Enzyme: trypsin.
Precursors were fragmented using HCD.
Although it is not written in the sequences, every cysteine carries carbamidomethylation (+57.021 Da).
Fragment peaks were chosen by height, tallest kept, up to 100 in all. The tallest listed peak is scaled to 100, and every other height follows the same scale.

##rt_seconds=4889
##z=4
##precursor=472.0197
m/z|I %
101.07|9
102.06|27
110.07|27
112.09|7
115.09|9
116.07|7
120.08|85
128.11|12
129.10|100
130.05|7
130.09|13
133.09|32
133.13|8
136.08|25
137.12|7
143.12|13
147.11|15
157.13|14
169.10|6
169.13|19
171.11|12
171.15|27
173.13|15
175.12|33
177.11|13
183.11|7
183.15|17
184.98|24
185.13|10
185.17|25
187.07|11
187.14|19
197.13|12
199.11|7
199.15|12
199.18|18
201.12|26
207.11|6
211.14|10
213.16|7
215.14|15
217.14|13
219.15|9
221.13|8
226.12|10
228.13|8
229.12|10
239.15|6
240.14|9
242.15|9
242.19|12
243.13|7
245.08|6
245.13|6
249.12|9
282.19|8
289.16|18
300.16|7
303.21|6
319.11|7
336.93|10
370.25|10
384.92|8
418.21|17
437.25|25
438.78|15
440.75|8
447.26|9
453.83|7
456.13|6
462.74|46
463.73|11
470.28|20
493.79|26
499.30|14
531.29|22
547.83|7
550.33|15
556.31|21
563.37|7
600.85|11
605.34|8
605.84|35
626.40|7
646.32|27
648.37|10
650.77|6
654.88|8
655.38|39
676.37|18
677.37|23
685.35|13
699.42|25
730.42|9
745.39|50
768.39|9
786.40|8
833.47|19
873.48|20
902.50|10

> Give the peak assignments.
101.07,imm(Q)
102.06,imm(E)
112.09,imm(R-NH3)
175.12,y1
177.11,b3-NH3++
239.15,b2-H2O
240.14,b2-NH3
289.16,y2
300.16,internal LAD
370.25,b3
418.21,y3
437.25,y7++
493.79,y8++
531.29,y4
550.33,y9++
556.31,b5
600.85,y10++
646.32,y5
685.35,b6
745.39,y6
768.39,b7-H2O
786.40,b7
873.48,y7

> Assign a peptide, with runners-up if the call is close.
KQLADETLLKVDLENR
Assignment confidence: firm, 99%

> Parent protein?
Lamin-B1 (LMNB1, P20700), residues 182 to 197.

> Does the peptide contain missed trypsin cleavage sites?
The count is 2, after K1 and K10.

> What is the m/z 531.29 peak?
The m/z 531.29 peak is y4, meaning the last 4 residues (LENR), charge 1+.